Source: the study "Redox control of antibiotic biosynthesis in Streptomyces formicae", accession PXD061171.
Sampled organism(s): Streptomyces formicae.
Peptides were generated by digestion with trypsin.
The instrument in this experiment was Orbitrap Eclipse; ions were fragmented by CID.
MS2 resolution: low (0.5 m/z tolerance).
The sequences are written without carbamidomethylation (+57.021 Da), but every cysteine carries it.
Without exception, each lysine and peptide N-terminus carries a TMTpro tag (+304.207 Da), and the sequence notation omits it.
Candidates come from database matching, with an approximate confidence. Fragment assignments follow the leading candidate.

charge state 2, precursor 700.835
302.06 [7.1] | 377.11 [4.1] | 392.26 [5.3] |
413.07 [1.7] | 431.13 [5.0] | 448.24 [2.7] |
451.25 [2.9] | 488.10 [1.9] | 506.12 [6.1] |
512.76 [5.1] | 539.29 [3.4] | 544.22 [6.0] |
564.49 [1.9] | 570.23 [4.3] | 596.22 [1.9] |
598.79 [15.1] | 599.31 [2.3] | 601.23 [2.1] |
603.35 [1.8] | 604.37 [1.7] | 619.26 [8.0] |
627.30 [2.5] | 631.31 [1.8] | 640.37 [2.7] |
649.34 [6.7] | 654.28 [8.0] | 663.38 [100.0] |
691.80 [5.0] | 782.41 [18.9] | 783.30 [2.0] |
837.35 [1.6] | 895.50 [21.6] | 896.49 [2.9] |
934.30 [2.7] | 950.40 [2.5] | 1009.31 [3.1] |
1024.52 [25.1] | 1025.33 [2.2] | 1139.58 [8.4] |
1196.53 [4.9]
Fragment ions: y4 = 377.11, b1 = 392.26, y5 = 506.12, b2 = 539.29, y6-18 = 601.23, y6 = 619.26, prec-18^2 = 691.80, b4 = 782.41, b4 isotope = 783.30, b5 = 895.50, b5 isotope = 896.49, y9 = 1009.31, b6 = 1024.52, b6 isotope = 1025.33, b7 = 1139.58, b8 = 1196.53
Assignment: SFGWLEDGEG, probability 0.99
Theoretical neutral mass: 1399.6581 Da
Matched intensity: 39%
Backbone bonds with an ion: 7 of 9
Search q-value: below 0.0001
Source protein: Glycerol kinase (glpK, A0A291Q3S2)
Stretches of unproven order: G3-W4, E9-G10